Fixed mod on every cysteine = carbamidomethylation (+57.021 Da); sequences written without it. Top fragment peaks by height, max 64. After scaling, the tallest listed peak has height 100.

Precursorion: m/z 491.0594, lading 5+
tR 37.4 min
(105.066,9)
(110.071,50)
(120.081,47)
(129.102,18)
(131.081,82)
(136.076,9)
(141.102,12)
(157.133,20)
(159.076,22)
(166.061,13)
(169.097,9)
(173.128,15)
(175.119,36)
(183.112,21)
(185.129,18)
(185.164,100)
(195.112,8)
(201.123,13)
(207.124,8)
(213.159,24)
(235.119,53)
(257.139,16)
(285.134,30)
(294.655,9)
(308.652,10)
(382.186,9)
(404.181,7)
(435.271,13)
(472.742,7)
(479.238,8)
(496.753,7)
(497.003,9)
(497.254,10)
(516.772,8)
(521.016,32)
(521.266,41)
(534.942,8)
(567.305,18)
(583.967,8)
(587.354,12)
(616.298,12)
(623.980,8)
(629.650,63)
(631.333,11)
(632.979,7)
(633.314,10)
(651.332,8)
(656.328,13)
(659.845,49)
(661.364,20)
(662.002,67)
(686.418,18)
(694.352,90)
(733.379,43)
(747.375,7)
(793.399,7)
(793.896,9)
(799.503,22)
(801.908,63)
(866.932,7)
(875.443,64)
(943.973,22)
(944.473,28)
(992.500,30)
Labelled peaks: 175.12: y_1 +R, 435.27: y_3 +FL, 661.36: y_5 +PE, 631.33: y_10^2, 733.38: y_12^2 +FG, 801.91: y_13^2 +H, 534.94: y_13^3, 875.44: y_14^2 +F, 583.97: y_14^3, 943.97: y_15^2 +H, 629.65: y_15^3, 992.50: y_16^2 +P, 662.00: y_16^3, 694.35: y_17^3 +P, 213.16: b_2 +VL, 793.40: y_13-17^2, 866.93: y_14-17^2, 185.16: a_2, 131.08: int. SA-28, 141.10: int. AP-28, 159.08: int. SA, 169.10: int. AP, 173.13: int. LS-28, 183.11: int. LS-18, 195.11: int. PP, 201.12: int. LS, 207.12: int. PH-28, 235.12: int. PH, 257.14: int. HF-28, 285.13: int. HF, 382.19: int. PHF, 479.24: int. PPHF, 616.30: int. PPHFH, 110.07: imm. H, 120.08: imm. F, 793.90: y_13-17^2+i, 944.47: y_15^2+i
Match: VLSAPPHFHFGQTNRTPEFLR
Estimated probability: 0.99
Runners-up: -
PTMs: none
Molecular formula: C113H167N33O29
Theoretical neutral mass: 2450.2607 Da
Precursor error: -0.1 ppm
Explained intensity: 74%
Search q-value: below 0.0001
Protein: Elongation factor 1-gamma (EEF1G, P26641)
Taxon: Homo sapiens
Residues the ladder does not order: V1-L2, S3-A4, F10-G11, Q12-T16, P17-E18, F19-L20

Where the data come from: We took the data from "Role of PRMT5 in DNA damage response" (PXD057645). Organism of origin: Homo sapiens. The sample: treatment: untreated. Digest: trypsin. Instrument = Orbitrap Exploris 240; fragmentation = HCD.